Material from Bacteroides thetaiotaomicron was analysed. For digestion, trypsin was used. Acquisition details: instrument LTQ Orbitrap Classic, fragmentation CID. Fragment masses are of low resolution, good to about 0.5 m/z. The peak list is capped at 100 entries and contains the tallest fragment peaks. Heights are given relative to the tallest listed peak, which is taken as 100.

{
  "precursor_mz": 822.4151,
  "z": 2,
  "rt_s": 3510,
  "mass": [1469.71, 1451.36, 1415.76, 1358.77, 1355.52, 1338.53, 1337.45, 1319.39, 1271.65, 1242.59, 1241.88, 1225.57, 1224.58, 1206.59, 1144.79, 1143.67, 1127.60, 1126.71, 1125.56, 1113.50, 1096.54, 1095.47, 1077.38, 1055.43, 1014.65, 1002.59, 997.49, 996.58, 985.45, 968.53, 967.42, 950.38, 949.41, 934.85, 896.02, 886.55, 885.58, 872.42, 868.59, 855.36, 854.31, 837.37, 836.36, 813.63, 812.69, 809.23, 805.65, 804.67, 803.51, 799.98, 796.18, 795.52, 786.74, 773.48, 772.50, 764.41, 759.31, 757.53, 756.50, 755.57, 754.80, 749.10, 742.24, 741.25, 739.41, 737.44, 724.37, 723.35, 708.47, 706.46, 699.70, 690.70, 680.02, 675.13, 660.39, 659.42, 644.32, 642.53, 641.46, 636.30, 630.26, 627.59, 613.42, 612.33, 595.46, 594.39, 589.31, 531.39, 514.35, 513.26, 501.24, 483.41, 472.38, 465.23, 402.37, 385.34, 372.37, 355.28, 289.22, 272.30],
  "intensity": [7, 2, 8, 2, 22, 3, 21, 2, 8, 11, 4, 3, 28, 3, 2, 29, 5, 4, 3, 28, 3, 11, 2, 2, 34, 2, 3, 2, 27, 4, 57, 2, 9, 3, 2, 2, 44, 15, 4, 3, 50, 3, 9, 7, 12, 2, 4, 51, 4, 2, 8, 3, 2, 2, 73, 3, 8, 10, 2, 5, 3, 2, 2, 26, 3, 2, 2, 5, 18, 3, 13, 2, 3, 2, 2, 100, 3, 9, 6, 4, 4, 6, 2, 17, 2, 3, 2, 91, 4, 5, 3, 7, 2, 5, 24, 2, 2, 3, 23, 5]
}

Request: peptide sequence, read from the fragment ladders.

From precursor m/z 822.4151 and charge 2+, the neutral mass comes to 1642.816 Da.

y series (read from the C-terminus; start 19.018, water plus a proton):
y2 289.22: +270.20 = a gap that could be N + R
y3 402.37: +113.15 = L/I
y4 531.39: +129.02 = E
y5 659.42: +128.03 = K/Q
y6 772.50: +113.08 = L/I
y7 885.58: +113.08 = L/I
y8 1014.65: +129.07 = E
y9 1143.67: +129.02 = E
y10 1271.65: +127.98 = K/Q
y11 1358.77: +87.12 = S
y12 1415.76: +56.99 = G
Step from the final y ion to the whole peptide (MH+): 228.06 = a gap that could be D + L/I, or E + V, or M + P, or N + N

b ions: N-terminus first, starting mass one proton (1.007):
b? 501.24: +500.23 = unidentified residues
b? 630.26: +129.02 = E
b? 759.31: +129.05 = E
b? 872.42: +113.11 = L/I
b? 985.45: +113.03 = L/I
b? 1113.50: +128.05 = K/Q
b? 1242.59: +129.09 = E
b? 1469.71: +227.12 = a gap that could be A + R, or K/Q + V, or L/I + N
End of the b ladder to MH+ - H2O: 156.10 = R

Across the two ladders, b 1469.71 to the complement of y 289.22: 114.10 = N

The steps fix [228.06]GS(K/Q)EELL(K/Q)ELNR, where a mass stands for residues that they leave open. L = Leu or Ile.

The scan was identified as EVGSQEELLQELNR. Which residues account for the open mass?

228.06 Da is EV, whose residues add up to 228.111.
Whole peptide: calculated 1642.816 Da, measured 1642.816.

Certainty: firm
Labelled peaks: 659.42 is y(5), 531.39 is y(4), 772.50 is y(6), 885.58 is y(7), 1014.65 is y(8), 1143.67 is y(9), 1224.58 is b(11)-H2O, 1113.50 is b(10), 985.45 is b(9), 402.37 is y(3), 289.22 is y(2), 708.47 is y(12)++, 612.33 is b(6)-H2O, 872.42 is b(8), 1242.59 is b(11), 1271.65 is y(10), 1415.76 is y(12), 759.31 is b(7), 1469.71 is b(13), 483.41 is b(5)-H2O, 641.46 is y(5)-H2O, 513.26 is y(4)-H2O, 868.59 is y(7)-NH3, 630.26 is b(6), 1126.71 is y(9)-NH3, 355.28 is b(4)-H2O, 1125.56 is y(9)-H2O, 680.02 is y(11)++, 997.49 is y(8)-NH3, 501.24 is b(5), 660.39 is y(5) isotope, 1358.77 is y(11), 886.55 is y(7) isotope, 773.48 is y(6) isotope, 996.58 is y(8)-H2O, 385.34 is y(3)-NH3, 1144.79 is y(9) isotope